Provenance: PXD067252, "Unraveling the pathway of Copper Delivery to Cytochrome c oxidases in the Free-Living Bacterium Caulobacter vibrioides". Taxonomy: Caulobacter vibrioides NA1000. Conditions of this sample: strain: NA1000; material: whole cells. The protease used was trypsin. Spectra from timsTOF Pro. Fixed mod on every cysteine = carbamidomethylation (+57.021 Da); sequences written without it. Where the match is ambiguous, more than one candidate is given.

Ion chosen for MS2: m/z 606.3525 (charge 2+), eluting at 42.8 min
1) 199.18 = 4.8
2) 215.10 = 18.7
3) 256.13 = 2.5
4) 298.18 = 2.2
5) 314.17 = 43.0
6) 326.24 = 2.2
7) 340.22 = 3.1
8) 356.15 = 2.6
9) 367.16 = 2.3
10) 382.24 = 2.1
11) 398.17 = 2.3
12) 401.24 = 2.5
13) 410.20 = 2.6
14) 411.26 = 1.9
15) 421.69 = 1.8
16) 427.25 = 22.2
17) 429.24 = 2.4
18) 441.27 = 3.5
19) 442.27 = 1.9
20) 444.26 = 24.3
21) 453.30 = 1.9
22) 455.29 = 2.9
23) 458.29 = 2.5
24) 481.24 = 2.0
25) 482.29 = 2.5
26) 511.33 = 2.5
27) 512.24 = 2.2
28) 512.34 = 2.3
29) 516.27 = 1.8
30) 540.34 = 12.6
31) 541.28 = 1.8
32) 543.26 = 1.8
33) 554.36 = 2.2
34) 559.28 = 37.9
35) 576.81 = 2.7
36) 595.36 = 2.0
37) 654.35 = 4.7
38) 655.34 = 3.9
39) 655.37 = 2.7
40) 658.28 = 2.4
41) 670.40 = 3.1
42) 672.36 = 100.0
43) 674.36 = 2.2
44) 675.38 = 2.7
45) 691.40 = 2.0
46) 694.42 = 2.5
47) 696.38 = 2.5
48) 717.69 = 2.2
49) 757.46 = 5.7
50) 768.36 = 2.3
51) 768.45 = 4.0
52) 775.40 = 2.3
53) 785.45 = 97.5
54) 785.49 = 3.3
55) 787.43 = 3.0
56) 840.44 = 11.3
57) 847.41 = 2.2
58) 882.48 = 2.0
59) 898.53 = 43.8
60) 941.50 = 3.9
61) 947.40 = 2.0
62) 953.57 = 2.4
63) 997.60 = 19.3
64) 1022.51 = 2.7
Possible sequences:
1) DVVILLDSVT[-18.0106]R (0.50)
2) DVVILLDS[-18.0106]VTR (0.35)
Protein's organism: Caulobacter vibrioides
What each peak is (top candidate): 215.10: b2; 314.17: b3; 326.24: int(VIL); 427.25: b4; 444.26: y4; 512.34: a5; 540.34: b5; 559.28: y5; 654.35: y6-H2O; 655.34: y6-NH3; 672.36: y6; 768.45: b7; 785.45: y7; 898.53: y8; 997.60: y9